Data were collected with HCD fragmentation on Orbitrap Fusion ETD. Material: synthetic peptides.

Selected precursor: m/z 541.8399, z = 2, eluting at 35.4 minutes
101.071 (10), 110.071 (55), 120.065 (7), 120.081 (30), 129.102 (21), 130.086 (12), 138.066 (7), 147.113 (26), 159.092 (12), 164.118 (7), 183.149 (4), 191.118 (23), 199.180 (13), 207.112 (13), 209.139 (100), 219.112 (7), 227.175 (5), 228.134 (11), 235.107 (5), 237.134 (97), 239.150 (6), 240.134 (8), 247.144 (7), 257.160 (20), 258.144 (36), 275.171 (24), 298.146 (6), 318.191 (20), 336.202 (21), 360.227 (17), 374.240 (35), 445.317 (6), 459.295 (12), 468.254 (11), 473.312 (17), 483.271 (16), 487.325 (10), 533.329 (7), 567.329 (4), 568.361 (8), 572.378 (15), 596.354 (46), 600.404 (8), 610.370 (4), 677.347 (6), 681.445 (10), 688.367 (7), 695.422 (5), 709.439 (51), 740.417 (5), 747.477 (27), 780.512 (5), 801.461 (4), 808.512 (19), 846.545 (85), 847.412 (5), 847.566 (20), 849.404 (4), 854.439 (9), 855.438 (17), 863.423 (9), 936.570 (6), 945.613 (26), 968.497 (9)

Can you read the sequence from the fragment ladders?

The precursor at m/z 541.8399, charge 2+, has a neutral mass of 1081.665 Da.

From a start of water plus a proton (19.018), the y ions read from the C-terminal end:
y1 147.113: +128.095 = K
y2 275.171: +128.058 = Q
y3 374.240: +99.069 = V
y4 487.325: +113.085 = L/I
y5 600.404: +113.079 = L/I
y6 747.477: +147.073 = F
y7 846.545: +99.068 = V
y8 945.613: +99.068 = V
Delta (MH+ - last y): 137.06 = H

The b ions, taken from the N-terminus, build up from a proton (1.007):
b2 237.134: +236.127 = maybe H + V; order not shown
b3 336.202: +99.068 = V
b4 483.271: +147.069 = F
b5 596.354: +113.083 = L/I
b6 709.439: +113.085 = L/I
b7 808.512: +99.073 = V
b8 936.570: +128.058 = Q
Spacing between the final b ion and MH+ minus water: 128.09 = K

This spectrum was matched to HVVFLIVQK, which has a computed mass of 1081.665 Da. The masses do not tell L from I, so that choice is not read from the ladders.

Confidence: firm, 99%
Peaks accounted for:
- 101.071: Q immonium
- 110.071: H immonium
- 120.081: F immonium
- 129.102: y1-H2O
- 130.086: y1-NH3
- 147.113: y1
- 199.180: internal-LI-CO
- 209.139: a2
- 227.175: internal-LI
- 228.134: internal-VQ
- 237.134: b2
- 247.144: internal-VF
- 257.160: y2-H2O
- 258.144: y2-NH3
- 275.171: y2
- 318.191: b3-H2O
- 336.202: b3
- 360.227: internal-VFL
- 374.240: y3
- 459.295: internal-VVFL
- 473.312: y8(2+)
- 483.271: b4
- 487.325: y4
- 533.329: p-NH3(2+)
- 568.361: a5
- 596.354: b5
- 600.404: y5
- 681.445: a6
- 709.439: b6
- 747.477: y6
- 780.512: a7
- 808.512: b7
- 846.545: y7
- 936.570: b8
- 945.613: y8